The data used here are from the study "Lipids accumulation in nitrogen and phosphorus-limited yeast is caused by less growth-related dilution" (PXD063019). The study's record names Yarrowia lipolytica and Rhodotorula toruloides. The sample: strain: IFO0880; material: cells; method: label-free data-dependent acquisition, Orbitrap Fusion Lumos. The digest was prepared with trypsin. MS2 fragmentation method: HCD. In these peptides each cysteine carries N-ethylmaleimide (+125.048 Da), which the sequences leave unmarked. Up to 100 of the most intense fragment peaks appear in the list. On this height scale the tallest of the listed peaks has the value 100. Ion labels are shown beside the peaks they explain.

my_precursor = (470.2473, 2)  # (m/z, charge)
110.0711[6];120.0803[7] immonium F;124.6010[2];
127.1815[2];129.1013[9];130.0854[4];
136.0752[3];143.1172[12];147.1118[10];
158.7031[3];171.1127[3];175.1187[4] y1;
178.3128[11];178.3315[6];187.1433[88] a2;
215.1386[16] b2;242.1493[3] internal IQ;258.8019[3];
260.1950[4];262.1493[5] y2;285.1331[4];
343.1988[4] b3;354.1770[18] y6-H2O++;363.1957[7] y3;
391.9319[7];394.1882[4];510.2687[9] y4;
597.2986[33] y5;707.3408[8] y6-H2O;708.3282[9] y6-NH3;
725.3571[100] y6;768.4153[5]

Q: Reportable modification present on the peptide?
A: No, none.

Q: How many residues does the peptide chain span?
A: The peptide has 8 residues.

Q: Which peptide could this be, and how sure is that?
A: TIQSFTSR
Conf.: very high, 99%

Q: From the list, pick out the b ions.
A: b2 and b3.

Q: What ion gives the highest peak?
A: The annotation at m/z 725.3571 is y6, which stands for the last 6 residues (QSFTSR), charge 1+.

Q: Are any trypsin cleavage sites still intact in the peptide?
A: No missed cleavages.

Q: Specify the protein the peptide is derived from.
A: E3 ubiquitin-protein ligase listerin (Rt10032_c16g5771, A0A511KQG2, Rhodotorula toruloides), residues 1582 to 1589 (not unique: other genes encoding it, 2).